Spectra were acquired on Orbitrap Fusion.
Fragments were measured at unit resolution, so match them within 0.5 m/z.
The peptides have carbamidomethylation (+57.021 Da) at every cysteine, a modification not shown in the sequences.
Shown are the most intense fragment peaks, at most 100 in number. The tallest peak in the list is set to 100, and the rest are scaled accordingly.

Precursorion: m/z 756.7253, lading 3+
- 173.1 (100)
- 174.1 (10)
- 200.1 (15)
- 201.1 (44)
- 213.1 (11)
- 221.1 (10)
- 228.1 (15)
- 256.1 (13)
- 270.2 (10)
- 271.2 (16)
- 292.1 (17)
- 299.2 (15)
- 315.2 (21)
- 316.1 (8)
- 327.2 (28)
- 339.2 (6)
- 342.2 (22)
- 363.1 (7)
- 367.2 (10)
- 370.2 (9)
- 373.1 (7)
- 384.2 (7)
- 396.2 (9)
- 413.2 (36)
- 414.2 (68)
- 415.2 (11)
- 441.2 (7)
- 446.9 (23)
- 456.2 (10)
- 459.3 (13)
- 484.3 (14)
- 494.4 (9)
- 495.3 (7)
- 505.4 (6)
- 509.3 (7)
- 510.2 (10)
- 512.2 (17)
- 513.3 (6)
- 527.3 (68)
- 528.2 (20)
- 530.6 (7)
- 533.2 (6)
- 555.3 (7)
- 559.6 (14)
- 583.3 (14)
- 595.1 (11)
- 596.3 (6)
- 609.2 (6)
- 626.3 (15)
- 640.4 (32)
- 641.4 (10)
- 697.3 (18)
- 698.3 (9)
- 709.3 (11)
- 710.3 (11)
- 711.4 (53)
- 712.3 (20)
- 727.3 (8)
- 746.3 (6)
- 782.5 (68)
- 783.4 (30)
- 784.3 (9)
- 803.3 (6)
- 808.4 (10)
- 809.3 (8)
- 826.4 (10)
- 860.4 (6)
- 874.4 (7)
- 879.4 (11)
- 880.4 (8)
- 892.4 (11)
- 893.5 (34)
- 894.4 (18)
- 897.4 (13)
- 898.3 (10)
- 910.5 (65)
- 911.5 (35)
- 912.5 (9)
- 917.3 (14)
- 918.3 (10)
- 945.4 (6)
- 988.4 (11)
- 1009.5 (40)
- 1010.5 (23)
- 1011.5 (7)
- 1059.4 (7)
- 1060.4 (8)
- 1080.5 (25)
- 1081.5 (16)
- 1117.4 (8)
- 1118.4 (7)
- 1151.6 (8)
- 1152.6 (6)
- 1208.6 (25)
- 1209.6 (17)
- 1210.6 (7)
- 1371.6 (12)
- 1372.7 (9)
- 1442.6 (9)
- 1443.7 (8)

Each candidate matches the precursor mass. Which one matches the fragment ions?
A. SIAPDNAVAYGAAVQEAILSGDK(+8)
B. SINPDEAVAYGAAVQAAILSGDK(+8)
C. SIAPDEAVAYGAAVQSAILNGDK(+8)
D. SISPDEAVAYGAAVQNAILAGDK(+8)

The answer is B.

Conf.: 99%
Peak identities: 173.1 (a2), 201.1 (b2), 270.2 (y2), 315.2 (b3), 327.2 (y3), 384.2 (a4), 396.2 (y4-18), 414.2 (y4), 415.2 (y4 M+1), 505.4 (y10^2+), 510.2 (b5-17 or y5-17), 527.3 (y5 or b5), 559.6 (b11^2+), 595.1 (b12^2+), 640.4 (y6), 641.4 (y6 M+1), 709.3 (b7-18), 711.4 (y7), 712.3 (y7 M+1), 727.3 (b7), 782.5 (y8), 783.4 (y8 M+1), 808.4 (b8-18), 826.4 (b8), 879.4 (b9-18), 892.4 (y9-18), 893.5 (y9-17), 894.4 (y9-17 M+1), 897.4 (b9), 910.5 (y9), 911.5 (y9 M+1), 1009.5 (y10), 1010.5 (y10 M+1), 1060.4 (b10), 1080.5 (y11), 1081.5 (y11 M+1), 1117.4 (b11), 1118.4 (b11 M+1), 1151.6 (y12), 1152.6 (y12 M+1), 1208.6 (y13), 1209.6 (y13 M+1), 1371.6 (y14), 1372.7 (y14 M+1), 1442.6 (y15), 1443.7 (y15 M+1)